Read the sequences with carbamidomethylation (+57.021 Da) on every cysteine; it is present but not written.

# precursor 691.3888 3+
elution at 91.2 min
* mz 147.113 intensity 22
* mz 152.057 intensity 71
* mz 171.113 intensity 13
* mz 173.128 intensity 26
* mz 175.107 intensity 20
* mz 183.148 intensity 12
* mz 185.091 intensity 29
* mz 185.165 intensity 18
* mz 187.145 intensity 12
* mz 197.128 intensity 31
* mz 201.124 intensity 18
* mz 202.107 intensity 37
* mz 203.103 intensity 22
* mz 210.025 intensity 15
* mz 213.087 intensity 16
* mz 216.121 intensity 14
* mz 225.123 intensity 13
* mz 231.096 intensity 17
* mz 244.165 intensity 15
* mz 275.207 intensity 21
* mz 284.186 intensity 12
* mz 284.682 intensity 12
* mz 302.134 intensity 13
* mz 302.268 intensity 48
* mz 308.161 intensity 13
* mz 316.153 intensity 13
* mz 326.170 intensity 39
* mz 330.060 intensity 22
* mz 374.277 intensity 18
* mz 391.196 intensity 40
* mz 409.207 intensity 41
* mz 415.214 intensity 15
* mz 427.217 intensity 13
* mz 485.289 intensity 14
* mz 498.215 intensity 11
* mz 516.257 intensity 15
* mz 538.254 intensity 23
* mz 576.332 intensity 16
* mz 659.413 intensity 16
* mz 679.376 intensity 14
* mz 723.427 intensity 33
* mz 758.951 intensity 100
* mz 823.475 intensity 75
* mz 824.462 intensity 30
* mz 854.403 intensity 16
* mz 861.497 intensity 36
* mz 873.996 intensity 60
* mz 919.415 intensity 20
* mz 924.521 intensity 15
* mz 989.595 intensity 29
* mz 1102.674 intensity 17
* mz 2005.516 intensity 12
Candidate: [Gln->pyro-Glu]-QLTTEAETILKTAISDVKK - 99%
Mods: cyclisation to pyroglutamate on the N-terminus | Calculated monoisotopic mass: 2071.1413 Da | Mass error: +1.6 ppm | Bond coverage: 12 of 18 | Species: Ectocarpus siliculosus | Order taken from the database: Q1-L2, E7-I9, T12-I14, S15-D16
Matched peaks: 147.113 y1 +K, 275.207 y2 +K, 374.277 y3 +V, 576.332 y5 +SD, 861.497 y8 +TAI, 989.595 y9 +K, 1102.674 y10 +L, 723.427 y13++ +ETI, 758.951 y14++ +A, 823.475 y15++ +E, 873.996 y16++ +T, 924.521 y17++ +T, 225.123 b2 +[Gln->pyro-Glu]-QL, 326.170 b3 +T, 427.217 b4 +T, 308.161 b3-H2O, 409.207 b4-H2O, 538.254 b5-H2O, 197.128 a2, 173.128 int IS-CO, 175.107 int TT-CO, 185.091 int TT-H2O, 201.124 int IS, 203.103 int TT, 213.087 int TE-H2O, 231.096 int TE, 302.134 int TEA, 415.214 int AETI

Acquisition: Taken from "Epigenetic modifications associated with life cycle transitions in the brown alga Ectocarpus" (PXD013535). Organism of origin: Ectocarpus siliculosus. Conditions of this sample: strain: Ec32; material: histones from isolated nuclei; extract: acid-extracted histones, SDS-PAGE gel band, protease digest. Digest: trypsin. Instrument and fragmentation method: Q Exactive HF-X, HCD.